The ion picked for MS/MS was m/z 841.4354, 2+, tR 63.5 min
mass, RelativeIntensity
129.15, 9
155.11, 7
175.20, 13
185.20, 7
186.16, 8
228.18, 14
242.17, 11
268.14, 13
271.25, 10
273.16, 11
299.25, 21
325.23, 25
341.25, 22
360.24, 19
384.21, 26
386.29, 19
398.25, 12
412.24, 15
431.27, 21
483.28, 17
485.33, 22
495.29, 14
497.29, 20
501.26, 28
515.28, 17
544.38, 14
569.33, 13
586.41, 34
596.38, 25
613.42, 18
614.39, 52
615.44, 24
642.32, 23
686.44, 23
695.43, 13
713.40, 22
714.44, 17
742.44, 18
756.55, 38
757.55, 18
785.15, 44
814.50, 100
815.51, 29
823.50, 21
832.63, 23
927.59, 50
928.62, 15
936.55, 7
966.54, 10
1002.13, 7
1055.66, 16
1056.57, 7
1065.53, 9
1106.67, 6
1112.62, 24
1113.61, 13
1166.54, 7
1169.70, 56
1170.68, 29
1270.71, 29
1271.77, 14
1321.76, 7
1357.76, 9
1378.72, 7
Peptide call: (ac)-AGPGSTGGQIGAAALAGGAR
Confidence: confident
Competing matches: nothing close
Mods: acetylation on the N-terminus; Elemental formula: C69H116N24O25; Precursor error: +1.1 ppm; Intensity explained: 57%; Cleavages seen: 16 of 19; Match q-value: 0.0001; Precursor neutral mass: 1680.856 Da
Labelled peaks: [(814.50, "y10"), (1169.70, "y14"), (927.59, "y11"), (785.15, "y19++"), (756.55, "y18++"), (1270.71, "y15"), (815.51, "y10 isotope"), (1170.68, "y14 isotope"), (384.21, "a5"), (325.23, "b4"), (615.44, "y7"), (1112.62, "y13"), (686.44, "y8"), (832.63, "parent-H2O++"), (485.33, "a6"), (431.27, "y5"), (360.24, "y4"), (1055.66, "y12"), (412.24, "b5"), (928.62, "y11 isotope"), (544.38, "y6"), (228.18, "y2-H2O"), (1271.77, "y15 isotope"), (495.29, "b6-H2O"), (268.14, "b3"), (1113.61, "y13 isotope"), (175.20, "y1"), (1357.76, "y16"), (1056.57, "y12 isotope")]

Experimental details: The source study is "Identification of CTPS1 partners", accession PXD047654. Source organism: Homo sapiens. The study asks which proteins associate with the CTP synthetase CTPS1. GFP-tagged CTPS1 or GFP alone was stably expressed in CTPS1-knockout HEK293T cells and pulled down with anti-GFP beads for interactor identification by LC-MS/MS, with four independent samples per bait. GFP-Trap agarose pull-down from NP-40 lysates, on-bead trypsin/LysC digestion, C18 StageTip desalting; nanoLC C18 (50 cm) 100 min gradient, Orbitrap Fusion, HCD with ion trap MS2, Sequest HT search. Sample details: strain: HEK293T; material: cells; extract: GFP-Trap immunoprecipitate, on-bead tryptic digest. The proteins underwent trypsin digestion. Instrument: Orbitrap Fusion (fragmentation by HCD). Fragments were measured at unit resolution, so match them within 0.5 m/z.